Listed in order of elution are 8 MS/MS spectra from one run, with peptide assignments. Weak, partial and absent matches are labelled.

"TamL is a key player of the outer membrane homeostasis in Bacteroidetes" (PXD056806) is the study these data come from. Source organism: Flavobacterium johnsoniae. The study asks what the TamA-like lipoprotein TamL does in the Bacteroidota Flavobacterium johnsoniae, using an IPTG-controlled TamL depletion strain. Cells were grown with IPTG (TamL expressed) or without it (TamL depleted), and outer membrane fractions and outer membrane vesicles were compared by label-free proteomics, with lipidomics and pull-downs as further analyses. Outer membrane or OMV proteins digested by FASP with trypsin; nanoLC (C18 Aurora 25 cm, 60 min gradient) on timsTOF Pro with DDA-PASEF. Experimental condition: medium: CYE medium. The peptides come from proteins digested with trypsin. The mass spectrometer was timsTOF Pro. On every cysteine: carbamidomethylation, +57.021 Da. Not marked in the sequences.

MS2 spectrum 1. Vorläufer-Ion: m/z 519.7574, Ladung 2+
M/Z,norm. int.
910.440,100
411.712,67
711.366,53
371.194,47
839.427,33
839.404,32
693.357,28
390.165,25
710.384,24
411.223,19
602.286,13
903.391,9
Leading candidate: GAAEAVEYTK - highly likely, 90%
Precursor error: -2.6 ppm | Protein: Carboxypeptidase Q (SAMN05444388_10457, A0A1M5M5Z8) | Residues whose order the peaks leave open: G1-A2, A5-E7, Y8-K10
Peak annotations:
y3 411.223
y6 710.384
y7 839.404
y8 910.440
y6-NH3 693.357
AEAV internal 371.194

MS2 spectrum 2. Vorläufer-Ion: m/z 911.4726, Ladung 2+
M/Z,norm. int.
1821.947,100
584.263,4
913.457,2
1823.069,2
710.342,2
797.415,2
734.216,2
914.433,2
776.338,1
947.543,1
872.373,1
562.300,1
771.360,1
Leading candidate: IDNTSAVSSIKSEEITK - less likely, 30% or IDNTSAVSSLKSEEITK - less likely, 30%
The I/L forms fit the peaks equally well.
Peak annotations for the leading candidate:
y8 947.543
y15²⁺ 797.415
b6-H2O 584.263
b8-NH3 771.360
precursor 1821.947

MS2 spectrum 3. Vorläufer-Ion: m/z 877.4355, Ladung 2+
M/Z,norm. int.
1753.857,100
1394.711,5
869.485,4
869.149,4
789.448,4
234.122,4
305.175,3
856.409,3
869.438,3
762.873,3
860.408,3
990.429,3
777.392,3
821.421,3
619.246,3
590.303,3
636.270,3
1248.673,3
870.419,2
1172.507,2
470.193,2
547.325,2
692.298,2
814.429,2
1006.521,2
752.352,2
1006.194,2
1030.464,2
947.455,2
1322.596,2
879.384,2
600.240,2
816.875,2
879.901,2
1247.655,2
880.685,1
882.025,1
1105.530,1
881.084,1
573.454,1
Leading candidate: NSGTFEIESELNKGTK - highly likely, 90%
Precursor error: +2.0 ppm | Protein: histidine kinase (SAMN05444388_101500, A0A1M5GP24) | Residues whose order the peaks leave open: N1-T4, I7-S9, E10-L11, N12-K16
Peak annotations:
y5 547.325
y7 789.448
y11 1247.655
y12 1394.711
b6 636.270
b6-NH3 619.246

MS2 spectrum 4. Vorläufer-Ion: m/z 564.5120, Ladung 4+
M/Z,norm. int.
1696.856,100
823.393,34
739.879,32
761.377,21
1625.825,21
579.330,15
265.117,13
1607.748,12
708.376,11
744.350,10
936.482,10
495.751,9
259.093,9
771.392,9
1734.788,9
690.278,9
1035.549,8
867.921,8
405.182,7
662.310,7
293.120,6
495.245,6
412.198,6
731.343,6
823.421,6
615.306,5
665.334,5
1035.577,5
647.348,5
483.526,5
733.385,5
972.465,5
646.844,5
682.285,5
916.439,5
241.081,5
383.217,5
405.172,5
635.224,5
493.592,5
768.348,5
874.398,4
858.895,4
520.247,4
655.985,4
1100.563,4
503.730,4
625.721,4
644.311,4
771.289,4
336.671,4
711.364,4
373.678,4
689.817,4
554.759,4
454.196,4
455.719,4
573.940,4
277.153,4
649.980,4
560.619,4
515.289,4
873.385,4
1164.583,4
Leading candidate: YEVEENYVEKVETMEHAR - highly likely, 90%
Precursor error: -1.0 ppm | Protein: Cell division protein FtsA (ftsA, A5FIX0) | Residues whose order the peaks leave open: Y1-E2, V3-E4, E5-V8, T13-E15, H16-R18
Peak annotations:
y3 383.217
y6 744.350
y7 873.385
y8 972.465
y9 1100.563
y10²⁺ 615.306
y14²⁺ 867.921
b2 293.120
a2 265.117

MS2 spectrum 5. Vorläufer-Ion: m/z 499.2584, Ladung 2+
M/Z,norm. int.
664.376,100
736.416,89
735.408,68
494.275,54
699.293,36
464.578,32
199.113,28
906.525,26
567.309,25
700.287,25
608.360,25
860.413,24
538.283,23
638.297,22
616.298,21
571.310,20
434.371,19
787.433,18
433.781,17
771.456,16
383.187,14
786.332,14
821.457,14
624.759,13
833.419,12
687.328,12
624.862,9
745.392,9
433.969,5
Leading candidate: FDAGLAFTR - highly likely, 90%
Precursor error: -0.6 ppm | Protein: Iron complex outermembrane recepter protein (SAMN05444388_105210, A0A1M5P2F0) | Residues whose order the peaks leave open: F1-D2, G4-L5, A6-R9
Peak annotations:
y4 494.275
y6 664.376
y7 735.408
y8-NH3 833.419

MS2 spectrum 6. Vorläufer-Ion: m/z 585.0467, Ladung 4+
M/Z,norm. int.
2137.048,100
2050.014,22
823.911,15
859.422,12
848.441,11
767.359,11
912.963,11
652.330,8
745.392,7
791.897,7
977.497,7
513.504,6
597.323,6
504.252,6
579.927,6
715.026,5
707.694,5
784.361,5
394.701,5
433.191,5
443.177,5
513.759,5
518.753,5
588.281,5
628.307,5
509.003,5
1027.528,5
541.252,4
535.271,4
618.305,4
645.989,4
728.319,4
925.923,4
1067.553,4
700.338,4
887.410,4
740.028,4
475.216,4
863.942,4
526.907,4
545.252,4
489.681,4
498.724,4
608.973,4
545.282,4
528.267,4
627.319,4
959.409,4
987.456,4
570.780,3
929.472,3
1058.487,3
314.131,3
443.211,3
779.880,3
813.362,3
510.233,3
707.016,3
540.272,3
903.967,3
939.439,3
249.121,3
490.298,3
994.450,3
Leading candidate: SLSPEELAKEEHKDFSSYIK - highly likely, 90%
Precursor error: +1.7 ppm | Protein: UDP-glucuronate decarboxylase (Fjoh_1037, A5FL45) | Residues whose order the peaks leave open: S1-L2, P4-A8, K9-E10, E11-K13, D14-F15, S16-K20
Peak annotations:
y5 597.323
y7 859.422
y10²⁺ 627.319
y12³⁺ 504.252
y17 2050.014
y18 2137.048
y10-H2O²⁺ 618.305
SPEE internal 443.177
EELA internal 443.211
EHKD internal 510.233

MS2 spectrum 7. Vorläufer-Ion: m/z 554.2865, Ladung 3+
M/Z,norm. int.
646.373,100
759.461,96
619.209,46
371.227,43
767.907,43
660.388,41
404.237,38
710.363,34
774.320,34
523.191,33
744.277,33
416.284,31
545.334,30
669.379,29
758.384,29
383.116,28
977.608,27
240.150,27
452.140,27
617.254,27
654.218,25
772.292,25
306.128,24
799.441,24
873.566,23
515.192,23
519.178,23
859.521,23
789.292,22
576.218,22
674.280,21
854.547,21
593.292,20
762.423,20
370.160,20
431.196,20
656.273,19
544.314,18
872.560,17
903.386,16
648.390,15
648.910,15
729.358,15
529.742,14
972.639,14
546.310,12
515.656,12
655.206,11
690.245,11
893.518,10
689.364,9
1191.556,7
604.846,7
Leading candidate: DGEADMAVILTEGIVK - highly likely, 90%
Precursor error: -0.8 ppm | Protein: ABC-type nitrate/sulfonate/bicarbonate transport system, substrate-binding protein (SAMN05444388_110151, A0A1M6TME9) | Residues whose order the peaks leave open: D1-M6, G13-K16
Peak annotations:
y4 416.284
y5 545.334
y6 646.373
y7 759.461
y8 872.560
b6 619.209
b7 690.245
y7-H2O²⁺ 371.227
y8-H2O 854.547

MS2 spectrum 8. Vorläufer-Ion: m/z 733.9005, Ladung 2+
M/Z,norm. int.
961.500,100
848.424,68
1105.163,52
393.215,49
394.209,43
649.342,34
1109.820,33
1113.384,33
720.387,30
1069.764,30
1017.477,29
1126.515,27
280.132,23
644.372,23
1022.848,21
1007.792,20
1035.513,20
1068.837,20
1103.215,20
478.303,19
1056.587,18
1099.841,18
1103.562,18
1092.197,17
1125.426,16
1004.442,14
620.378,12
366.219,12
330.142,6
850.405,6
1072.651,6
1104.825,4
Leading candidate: [Gln->pyro-Glu]-QAPIIIEAQEMLK - highly likely, 90%
Precursor error: +1.0 ppm | Protein: Arginine--tRNA ligase (argS, A5FND6) | Residues whose order the peaks leave open: Q1-P3, E7-K13
Peak annotations:
y7 848.424
y8 961.500
b3 280.132
b4 393.215
y9-H2O 1056.587